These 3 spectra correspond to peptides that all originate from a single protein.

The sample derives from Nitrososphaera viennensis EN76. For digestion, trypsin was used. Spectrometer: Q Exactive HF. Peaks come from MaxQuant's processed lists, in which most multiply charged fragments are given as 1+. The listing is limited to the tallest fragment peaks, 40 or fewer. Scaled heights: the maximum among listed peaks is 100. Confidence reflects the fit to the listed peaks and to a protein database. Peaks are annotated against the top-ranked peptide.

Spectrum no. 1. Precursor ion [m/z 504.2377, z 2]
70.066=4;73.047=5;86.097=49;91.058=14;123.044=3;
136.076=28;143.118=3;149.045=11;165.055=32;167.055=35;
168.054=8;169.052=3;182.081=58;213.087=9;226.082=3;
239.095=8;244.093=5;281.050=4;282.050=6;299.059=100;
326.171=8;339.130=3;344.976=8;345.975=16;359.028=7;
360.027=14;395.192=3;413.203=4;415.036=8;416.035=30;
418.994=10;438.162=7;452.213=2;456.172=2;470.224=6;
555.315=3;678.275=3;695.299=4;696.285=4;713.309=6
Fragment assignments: imm(P) (70.066), imm(L/I) (86.097), imm(Y) (136.076), y1 (182.081), b2-H2O (226.082), b2 (244.093), int(PDL) (326.171), int(PDLS) (413.203), b4-H2O (438.162), b4 (456.172), int(PDLSG) (470.224), b7-H2O (695.299), b7-NH3 (696.285), b7 (713.309)
Leading candidate: ENPDLSGIY [99%]

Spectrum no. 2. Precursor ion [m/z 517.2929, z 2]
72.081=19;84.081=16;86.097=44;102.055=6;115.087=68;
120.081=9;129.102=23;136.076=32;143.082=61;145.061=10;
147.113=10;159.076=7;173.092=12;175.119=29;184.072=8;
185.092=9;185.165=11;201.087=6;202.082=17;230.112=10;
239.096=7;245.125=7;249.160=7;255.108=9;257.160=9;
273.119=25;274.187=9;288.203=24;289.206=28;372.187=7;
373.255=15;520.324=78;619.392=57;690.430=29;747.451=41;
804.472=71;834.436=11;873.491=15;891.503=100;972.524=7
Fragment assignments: imm(V) (72.081), a2 (115.087), imm(F) (120.081), b2 (143.082), int(SG) (145.061), int(AS) (159.076), y1 (175.119), int(SGG-H2O) (184.072), int(SGG) (202.082), b3 (230.112), y2-NH3 (257.160), int(ASGG) (273.119), y2 (274.187), y3 (373.255), y4 (520.324), y5 (619.392), y6 (690.430), y7 (747.451), y8 (804.472), y9-H2O (873.491), y9 (891.503)
Leading candidate: AASGGAVFVVR [99%]

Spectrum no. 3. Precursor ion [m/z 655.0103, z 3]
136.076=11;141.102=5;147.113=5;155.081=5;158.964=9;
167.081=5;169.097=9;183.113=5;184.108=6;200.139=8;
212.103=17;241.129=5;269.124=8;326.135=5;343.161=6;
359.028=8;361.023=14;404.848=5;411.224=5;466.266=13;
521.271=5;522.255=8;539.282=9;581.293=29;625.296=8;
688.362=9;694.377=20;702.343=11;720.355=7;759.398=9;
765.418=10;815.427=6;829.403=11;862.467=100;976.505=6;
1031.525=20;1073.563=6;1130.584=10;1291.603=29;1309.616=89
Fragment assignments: imm(Y) (136.076), int(PA-CO) (141.102), y1 (147.113), int(GP) (155.081), int(PA) (169.097), int(PN-CO) (184.108), a2 (200.139), int(PN) (212.103), int(GPN) (269.124), b3-NH3 (326.135), b3 (343.161), y4 (466.266), b5-H2O (539.282), y5 (581.293), y6 (694.377), b6-H2O (702.343), b6 (720.355), y7 (765.418), b7-H2O (815.427), y8 (862.467), y9 (976.505), y10 (1073.563), y11 (1130.584)
Leading candidate: QVDITYIGPNPAIN(+0.98)GYVK [99%]

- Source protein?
  ABC uptake transporter, substrate-binding protein (NVIE_024150, A0A060HND3).

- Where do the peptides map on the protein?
  QVDITYIGPNPAINGYVK (105-122), AASGGAVFVVR (134-144), ENPDLSGIY (338-346).

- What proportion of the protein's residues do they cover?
  38 out of 364 residues (10%).